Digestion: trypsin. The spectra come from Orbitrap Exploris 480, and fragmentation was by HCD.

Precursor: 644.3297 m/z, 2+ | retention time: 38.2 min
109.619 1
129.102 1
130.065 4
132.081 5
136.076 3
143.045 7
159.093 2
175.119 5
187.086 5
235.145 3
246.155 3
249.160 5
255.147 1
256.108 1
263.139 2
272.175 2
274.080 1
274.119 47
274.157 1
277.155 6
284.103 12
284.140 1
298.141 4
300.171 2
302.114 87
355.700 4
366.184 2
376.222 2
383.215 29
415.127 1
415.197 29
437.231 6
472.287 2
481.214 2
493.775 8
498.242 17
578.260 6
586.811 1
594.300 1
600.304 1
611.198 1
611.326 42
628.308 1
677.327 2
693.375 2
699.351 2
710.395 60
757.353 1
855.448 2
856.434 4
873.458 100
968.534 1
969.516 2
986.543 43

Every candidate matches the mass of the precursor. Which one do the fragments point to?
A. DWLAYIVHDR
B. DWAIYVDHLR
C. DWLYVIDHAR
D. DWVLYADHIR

Option C. Totals of matched b and y ions: 8 for A, 5 for B, 16 for C and 7 for D.

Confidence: near certain, 99%
Interpreted peaks: 873.458 -> y7; 302.114 -> b2; 710.395 -> y6; 274.119 -> a2; 986.543 -> y8; 611.326 -> y5; 415.197 -> b3; 383.215 -> y3; 498.242 -> y4; 284.103 -> b2-H2O; 493.775 -> y8++; 578.260 -> b4; 437.231 -> y7++; 277.155 -> int. LY; 249.160 -> int. LY-CO; 175.119 -> y1; 856.434 -> y7-NH3; 355.700 -> y6++; 136.076 -> imm. Y; 246.155 -> y2; 235.145 -> int. YV-CO; 677.327 -> b5; 376.222 -> int. LYV; 300.171 -> int. WL; 969.516 -> y8-NH3; 481.214 -> y4-NH3; 855.448 -> y7-H2O; 272.175 -> int. WL-CO; 263.139 -> int. YV; 159.093 -> imm. W; 594.300 -> y5-NH3; 968.534 -> y8-H2O; 586.811 -> y9++